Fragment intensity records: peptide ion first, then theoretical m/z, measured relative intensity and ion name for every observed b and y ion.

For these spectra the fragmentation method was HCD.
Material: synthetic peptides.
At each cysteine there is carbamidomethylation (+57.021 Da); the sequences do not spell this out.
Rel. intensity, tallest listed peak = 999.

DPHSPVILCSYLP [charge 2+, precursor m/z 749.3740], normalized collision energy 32
[116.071,999] <y1>;[213.087,20] <b2>;[229.155,350] <y2>;[350.146,50] <b3>;[373.695,100] <b7++>;
[430.237,370] <b8++>;[437.178,90] <b4>;[510.253,100] <b9++>;[553.769,60] <b10++>;[633.299,110] <b6>;
[635.300,20] <b11++>;[746.383,350] <b7>;[859.467,200] <b8>;[1019.498,60] <b9>;[1106.530,130] <b10>;
[1269.593,120] <b11>;[1382.677,30] <b12>

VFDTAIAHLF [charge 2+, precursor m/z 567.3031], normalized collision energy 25
[166.086,40] <y1>;[247.144,380] <b2>;[279.170,30] <y2>;[362.171,150] <b3>;[416.229,110] <y3>;
[428.222,30] <b8++>;[463.219,70] <b4>;[484.764,10] <b9++>;[487.266,160] <y4>;[517.769,50] <y9++>;
[534.256,60] <b5>;[600.350,190] <y5>;[647.340,20] <b6>;[671.388,200] <y6>;[772.435,230] <y7>;
[855.436,30] <b8>;[887.462,999] <y8>;[968.520,20] <b9>;[1034.531,230] <y9>

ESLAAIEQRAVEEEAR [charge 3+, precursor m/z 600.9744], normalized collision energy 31
[175.119,90] <y1>;[217.082,70] <b2>;[246.156,60] <y2>;[330.166,30] <b3>;[375.199,40] <y3>;
[401.203,10] <b4>;[472.240,30] <b5>;[480.249,30] <y8++>;[504.241,50] <y4>;[544.278,240] <y9++>;
[608.799,450] <y10++>;[633.284,70] <y5>;[665.341,729] <y11++>;[700.860,999] <y12++>;[732.352,30] <y6>;
[736.379,849] <y13++>;[792.921,240] <y14++>;[803.389,30] <y7>;[836.437,90] <y15++>;[998.527,10] <b9>